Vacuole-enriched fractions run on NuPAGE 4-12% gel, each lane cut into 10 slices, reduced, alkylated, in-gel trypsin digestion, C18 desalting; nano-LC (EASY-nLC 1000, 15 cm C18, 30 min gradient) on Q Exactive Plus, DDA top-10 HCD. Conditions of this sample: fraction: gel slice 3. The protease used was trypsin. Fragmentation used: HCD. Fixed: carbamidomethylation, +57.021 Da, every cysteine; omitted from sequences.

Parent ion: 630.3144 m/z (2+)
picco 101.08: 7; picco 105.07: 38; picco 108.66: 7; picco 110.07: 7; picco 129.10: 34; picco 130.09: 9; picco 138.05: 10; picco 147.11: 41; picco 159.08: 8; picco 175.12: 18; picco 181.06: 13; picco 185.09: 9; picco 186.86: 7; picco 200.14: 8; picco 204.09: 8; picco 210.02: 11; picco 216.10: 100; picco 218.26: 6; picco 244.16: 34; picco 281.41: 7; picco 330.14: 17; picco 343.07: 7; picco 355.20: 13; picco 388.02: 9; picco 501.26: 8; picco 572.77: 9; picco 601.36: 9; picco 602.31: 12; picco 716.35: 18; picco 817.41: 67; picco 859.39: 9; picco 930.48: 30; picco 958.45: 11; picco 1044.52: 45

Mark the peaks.
y1-H2O = 129.10; y1-NH3 = 130.09; y1 = 147.11; b2 = 216.10; y2 = 244.16; b3 = 330.14; y3-NH3 = 355.20; y4 = 501.26; y5 = 602.31; y6 = 716.35; y7 = 817.41; y8 = 930.48; y9 = 1044.52

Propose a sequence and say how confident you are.
#1 SQNLTNTEQPK 99%

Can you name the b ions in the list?
b2 and b3.

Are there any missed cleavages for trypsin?
Count: 0.

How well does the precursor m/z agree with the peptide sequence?
Computed m/z 630.3149, giving -0.9 ppm error.

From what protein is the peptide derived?
Uncharacterized protein DDB_G0290587 (DDB_G0290587, Q54FU3, Dictyostelium discoideum), residues 426 to 436.